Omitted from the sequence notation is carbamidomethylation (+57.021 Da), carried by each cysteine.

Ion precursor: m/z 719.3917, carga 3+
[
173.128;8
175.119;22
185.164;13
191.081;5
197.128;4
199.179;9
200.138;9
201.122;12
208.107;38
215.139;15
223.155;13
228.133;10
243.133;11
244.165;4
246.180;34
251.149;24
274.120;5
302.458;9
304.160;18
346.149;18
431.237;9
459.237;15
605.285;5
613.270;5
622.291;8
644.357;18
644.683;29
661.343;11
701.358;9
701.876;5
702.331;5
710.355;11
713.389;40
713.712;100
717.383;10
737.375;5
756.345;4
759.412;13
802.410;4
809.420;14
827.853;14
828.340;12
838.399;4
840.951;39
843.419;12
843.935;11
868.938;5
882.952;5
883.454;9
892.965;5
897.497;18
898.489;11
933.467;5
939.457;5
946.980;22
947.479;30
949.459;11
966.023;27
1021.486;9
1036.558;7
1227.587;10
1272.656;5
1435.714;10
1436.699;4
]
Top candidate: QPHLYTLVVRPDNTFEVK - highly likely, 90%
Modifications: none
Formula: C99H154N26O28
Calculated monoisotopic mass: 2155.1426 Da
Precursor error: +4.9 ppm
Share of listed intensity explained: 59%
Bonds covered: 7 of 17
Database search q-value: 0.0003
Precursor neutral mass: 2155.153 Da
Interpreted peaks: int(TL-H2O) = 197.13; b2-H2O = 208.11; int(TL) = 215.14; int(HL-CO) = 223.16; y2 = 246.18; int(HL) = 251.15; b3-NH3 = 346.15; b4-NH3 = 459.24; b5-NH3 = 622.29; b11-NH3²⁺ = 644.36; b12-NH3²⁺ = 701.88; precursor-H2O³⁺ = 713.39; precursor-NH3³⁺ = 713.71; y6 = 737.38; y13²⁺ = 759.41; b14-NH3²⁺ = 809.42; y14²⁺ = 840.95; b15-NH3²⁺ = 882.95; b15-NH3²⁺ M+1 = 883.45; y15²⁺ = 897.50; b16-H2O²⁺ = 946.98; b16-NH3²⁺ = 947.48; y8 = 949.46; y16²⁺ = 966.02

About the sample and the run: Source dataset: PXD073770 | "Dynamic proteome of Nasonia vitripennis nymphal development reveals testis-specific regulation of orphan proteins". Source species: Nasonia vitripennis. Digestion protease: trypsin. Tandem mass spectra were obtained on Q Exactive HF.